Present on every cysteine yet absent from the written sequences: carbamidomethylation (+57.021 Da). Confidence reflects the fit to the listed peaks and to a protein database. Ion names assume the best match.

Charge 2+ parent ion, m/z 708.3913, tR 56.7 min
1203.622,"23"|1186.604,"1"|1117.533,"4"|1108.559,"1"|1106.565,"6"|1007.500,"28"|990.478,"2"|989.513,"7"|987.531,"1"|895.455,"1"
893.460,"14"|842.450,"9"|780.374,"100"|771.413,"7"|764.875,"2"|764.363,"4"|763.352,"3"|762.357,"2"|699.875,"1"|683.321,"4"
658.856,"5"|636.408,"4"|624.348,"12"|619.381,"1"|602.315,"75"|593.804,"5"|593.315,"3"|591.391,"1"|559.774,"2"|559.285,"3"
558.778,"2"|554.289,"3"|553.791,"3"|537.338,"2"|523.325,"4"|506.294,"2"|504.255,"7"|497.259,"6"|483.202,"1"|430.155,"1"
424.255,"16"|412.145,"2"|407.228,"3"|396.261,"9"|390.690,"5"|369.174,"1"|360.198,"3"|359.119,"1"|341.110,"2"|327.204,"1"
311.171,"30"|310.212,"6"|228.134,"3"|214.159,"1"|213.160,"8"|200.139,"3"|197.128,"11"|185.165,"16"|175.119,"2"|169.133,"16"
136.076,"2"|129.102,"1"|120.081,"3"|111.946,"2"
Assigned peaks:
175.119	y1
360.198	y3
497.259	y4
683.321	y6
780.374	y7
390.690	y7 2+
893.460	y8
1007.500	y9
504.255	y9 2+
1106.565	y10
553.791	y10 2+
1203.622	y11
602.315	y11 2+
658.856	y12 2+
213.160	b2
310.212	b3
523.325	b5
636.408	b6
762.357	y7-H2O
763.352	y7-NH3
990.478	y9-NH3
1186.604	y11-NH3
593.315	y11-H2O 2+
593.804	y11-NH3 2+
506.294	b5-NH3
619.381	b6-NH3
185.165	a2
699.875	precursor-NH3 2+
169.133	int PV-CO
197.128	int PV
200.139	int NL-CO
228.134	int NL
311.171	int PVN
327.204	int VNL
424.255	int LPVN
554.289	y10 2+ M+1
Match: VLPVNLPGEHGQR
Assignment confidence: very strong, 99%
Molecular formula: C62H102N20O18; Intensity explained: 83%; Bonds covered: 10 of 12; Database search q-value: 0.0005; Source protein: Fibronectin (Fn1, P04937); Measured neutral mass: 1414.768 Da; Termini: one end was not made by the enzyme; Residues the ladder does not order: G8-E9, G11-Q12

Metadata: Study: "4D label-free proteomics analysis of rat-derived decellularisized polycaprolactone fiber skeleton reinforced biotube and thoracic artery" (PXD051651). Material from Rattus norvegicus was analysed. Recorded for this sample: material: decellularized polycaprolactone fiber reinforced biotube. Enzyme: trypsin. The spectra come from Orbitrap Fusion, and fragmentation was by HCD.